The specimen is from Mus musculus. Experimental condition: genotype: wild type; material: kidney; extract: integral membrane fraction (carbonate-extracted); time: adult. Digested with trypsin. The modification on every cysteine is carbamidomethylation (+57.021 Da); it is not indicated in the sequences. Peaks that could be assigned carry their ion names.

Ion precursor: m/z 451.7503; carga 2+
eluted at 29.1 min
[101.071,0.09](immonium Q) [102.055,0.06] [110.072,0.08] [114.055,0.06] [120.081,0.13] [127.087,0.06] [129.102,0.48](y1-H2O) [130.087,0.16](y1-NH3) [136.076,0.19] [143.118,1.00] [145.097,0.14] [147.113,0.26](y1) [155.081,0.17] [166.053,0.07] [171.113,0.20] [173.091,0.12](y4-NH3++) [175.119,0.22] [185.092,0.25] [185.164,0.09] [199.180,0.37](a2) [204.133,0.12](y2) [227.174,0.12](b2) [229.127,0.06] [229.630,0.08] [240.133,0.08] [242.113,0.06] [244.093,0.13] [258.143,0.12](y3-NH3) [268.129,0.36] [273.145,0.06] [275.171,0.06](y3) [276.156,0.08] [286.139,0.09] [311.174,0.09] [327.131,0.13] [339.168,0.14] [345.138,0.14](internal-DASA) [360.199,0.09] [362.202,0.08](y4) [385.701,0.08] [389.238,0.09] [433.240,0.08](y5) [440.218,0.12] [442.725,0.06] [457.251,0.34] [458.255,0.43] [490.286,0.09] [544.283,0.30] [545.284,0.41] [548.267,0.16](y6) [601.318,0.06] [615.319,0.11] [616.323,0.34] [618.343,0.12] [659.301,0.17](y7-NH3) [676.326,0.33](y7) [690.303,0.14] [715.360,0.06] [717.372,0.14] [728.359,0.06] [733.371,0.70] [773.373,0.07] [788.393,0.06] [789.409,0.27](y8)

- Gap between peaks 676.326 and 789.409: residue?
  They sit 113.083 apart, and that matches leucine or isoleucine (L/I) (residue mass 113.084).

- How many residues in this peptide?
  Number of residues: 9.

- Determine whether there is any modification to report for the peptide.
  Nope.

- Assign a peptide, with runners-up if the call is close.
  ILQDASAGK
Assignment confidence: 99%

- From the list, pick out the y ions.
  y1, y2, y3, y4, y5, y6, y7 and y8.